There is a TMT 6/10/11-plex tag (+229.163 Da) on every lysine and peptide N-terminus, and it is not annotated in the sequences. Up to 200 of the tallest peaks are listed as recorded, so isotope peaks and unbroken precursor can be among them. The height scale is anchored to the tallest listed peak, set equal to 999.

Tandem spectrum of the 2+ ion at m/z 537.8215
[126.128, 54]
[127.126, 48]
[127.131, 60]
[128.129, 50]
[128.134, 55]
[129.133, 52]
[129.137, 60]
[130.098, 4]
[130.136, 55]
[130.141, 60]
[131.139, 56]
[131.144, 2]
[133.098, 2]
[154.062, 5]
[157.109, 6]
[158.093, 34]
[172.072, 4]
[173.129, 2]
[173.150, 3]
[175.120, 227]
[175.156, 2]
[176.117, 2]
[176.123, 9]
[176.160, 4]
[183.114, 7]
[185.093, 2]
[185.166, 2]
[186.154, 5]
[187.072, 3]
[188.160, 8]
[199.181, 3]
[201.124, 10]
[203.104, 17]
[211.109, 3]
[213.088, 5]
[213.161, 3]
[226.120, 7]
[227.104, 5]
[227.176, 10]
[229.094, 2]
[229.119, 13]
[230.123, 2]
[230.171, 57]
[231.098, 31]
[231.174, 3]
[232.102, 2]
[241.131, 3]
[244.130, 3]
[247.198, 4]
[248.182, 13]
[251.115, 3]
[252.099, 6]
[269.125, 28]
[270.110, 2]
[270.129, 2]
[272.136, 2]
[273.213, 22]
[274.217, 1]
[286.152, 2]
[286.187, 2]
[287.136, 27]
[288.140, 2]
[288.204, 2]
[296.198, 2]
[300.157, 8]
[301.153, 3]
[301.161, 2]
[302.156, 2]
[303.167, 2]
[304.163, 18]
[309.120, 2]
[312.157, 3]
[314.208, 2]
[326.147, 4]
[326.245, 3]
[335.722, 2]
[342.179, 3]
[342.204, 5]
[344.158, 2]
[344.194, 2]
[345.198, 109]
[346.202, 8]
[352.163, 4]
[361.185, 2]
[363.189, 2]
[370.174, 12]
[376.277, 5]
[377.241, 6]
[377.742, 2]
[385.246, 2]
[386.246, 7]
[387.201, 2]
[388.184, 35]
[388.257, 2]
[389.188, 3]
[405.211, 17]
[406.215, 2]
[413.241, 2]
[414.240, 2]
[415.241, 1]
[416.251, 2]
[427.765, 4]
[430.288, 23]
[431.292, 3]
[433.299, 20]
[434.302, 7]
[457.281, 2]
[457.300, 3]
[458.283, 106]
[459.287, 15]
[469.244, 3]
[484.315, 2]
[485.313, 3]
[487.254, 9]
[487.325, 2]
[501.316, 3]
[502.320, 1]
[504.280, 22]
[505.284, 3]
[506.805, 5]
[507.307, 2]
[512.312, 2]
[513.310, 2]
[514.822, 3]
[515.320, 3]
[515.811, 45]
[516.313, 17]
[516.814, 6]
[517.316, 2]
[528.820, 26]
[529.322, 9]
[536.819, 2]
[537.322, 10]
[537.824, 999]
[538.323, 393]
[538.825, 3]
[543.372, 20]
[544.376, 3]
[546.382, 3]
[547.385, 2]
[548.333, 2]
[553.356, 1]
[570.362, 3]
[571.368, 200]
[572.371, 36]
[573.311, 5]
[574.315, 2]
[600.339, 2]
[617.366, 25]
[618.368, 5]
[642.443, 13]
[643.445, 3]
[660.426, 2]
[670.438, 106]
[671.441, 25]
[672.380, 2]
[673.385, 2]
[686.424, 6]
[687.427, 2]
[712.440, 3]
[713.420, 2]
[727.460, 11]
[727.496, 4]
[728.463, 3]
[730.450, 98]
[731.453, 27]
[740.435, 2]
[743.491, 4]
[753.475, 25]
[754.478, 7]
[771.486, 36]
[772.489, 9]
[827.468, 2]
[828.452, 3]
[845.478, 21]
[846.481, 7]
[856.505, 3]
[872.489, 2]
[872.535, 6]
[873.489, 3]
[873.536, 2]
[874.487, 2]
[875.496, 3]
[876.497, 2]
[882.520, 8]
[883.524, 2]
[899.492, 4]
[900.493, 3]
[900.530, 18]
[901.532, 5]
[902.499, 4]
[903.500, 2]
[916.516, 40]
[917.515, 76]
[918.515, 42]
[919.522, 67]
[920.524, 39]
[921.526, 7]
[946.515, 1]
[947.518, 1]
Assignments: y1 at 175.120, y2 at 304.163, y3 at 405.211, y4 at 504.280, y5 at 617.366, y6 at 730.450, b1 at 345.198, b2 at 458.283, b3 at 571.368, b4 at 670.438, b5 at 771.486, b6 at 900.530, y1-H2O at 157.109, y1-NH3 at 158.093, y2-H2O at 286.152, y2-NH3 at 287.136, y3-H2O at 387.201, y3-NH3 at 388.184, y4-NH3 at 487.254, y4-NH3(2+) at 244.130, y5-NH3 at 600.339, y6-H2O at 712.440, y6-NH3 at 713.420, b3-H2O at 553.356, b5-H2O at 753.475, b6-H2O at 882.520, a2 at 430.288, a3 at 543.372, a4 at 642.443, a5 at 743.491, a6 at 872.535, p-H2O(2+) at 528.820, p(2+) at 537.824, internal-VT-CO at 173.129, internal-VT-H2O at 183.114, internal-LV-CO at 185.166, internal-LL-CO at 199.181, internal-VT at 201.124, internal-TE-CO at 203.104, internal-TE-H2O at 213.088, internal-LV at 213.161, internal-LL at 227.176, internal-TE at 231.098, internal-LVT-H2O at 296.198, internal-LVT at 314.208, internal-LLV at 326.245, intact tag at 230.171, reporter at 126.128, reporter at 127.126, reporter at 127.131, reporter at 128.129, reporter at 128.134, reporter at 129.133, reporter at 129.137, reporter at 130.136, reporter at 130.141, reporter at 131.139, reporter at 131.144, y1 13C at 176.123, intact tag 13C at 231.174, internal-TE 13C at 232.102, y2-NH3 13C at 288.140, b1 13C at 346.202, y3-NH3 13C at 389.188, y3 13C at 406.215, a2 13C at 431.292, b2 13C at 459.287, y4 13C at 505.284, p-H2O(2+) 13C at 529.322, p(2+) 13C at 538.323, p(2+) 13C2 at 538.825, a3 13C at 544.376, b3 13C at 572.371, y5 13C at 618.368, a4 13C at 643.445, b4 13C at 671.441, y6 13C at 731.453, b5-H2O 13C at 754.478, b5 13C at 772.489, a6 13C at 873.536, b6-H2O 13C at 883.524, b6 13C at 901.532
Peptide call: DLLVTER (confidence 80%); DIIVTER (confidence 15%)
Mass alone cannot separate the I and L versions.

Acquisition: The sample material stems from Drosophila melanogaster. The protease here was trypsin. Fragment spectra were generated by HCD and measured on Orbitrap Fusion.